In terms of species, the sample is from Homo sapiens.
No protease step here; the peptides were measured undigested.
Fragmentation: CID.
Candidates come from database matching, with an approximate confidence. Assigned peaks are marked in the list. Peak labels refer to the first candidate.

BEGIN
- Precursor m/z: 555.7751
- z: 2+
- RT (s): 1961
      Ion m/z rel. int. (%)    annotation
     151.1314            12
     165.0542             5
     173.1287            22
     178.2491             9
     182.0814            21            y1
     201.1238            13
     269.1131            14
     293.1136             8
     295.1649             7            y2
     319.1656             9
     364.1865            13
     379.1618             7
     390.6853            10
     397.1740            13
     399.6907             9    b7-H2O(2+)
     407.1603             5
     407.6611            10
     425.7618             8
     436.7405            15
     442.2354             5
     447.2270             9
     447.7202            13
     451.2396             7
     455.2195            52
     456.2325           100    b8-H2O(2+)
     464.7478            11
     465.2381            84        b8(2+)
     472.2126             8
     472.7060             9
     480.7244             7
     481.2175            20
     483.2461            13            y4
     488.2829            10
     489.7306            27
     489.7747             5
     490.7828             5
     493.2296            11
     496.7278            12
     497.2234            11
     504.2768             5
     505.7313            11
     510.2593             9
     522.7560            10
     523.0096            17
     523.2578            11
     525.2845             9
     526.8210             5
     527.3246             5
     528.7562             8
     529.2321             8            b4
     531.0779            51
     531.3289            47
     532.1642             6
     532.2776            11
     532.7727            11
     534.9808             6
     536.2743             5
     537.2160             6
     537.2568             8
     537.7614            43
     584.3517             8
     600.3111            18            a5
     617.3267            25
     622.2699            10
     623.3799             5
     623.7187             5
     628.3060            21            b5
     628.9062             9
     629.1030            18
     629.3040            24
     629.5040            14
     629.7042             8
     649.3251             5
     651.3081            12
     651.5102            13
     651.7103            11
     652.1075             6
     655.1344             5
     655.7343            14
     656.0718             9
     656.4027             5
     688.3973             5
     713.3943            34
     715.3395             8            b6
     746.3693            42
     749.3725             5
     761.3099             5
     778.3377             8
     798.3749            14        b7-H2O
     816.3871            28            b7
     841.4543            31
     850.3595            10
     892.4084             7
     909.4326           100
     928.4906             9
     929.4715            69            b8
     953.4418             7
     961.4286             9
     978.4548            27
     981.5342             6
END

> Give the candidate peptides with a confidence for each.
RENEVSTLY
ID confidence: confident
Not ruled out: -

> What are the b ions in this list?
b4, b5, b6, b7 and b8.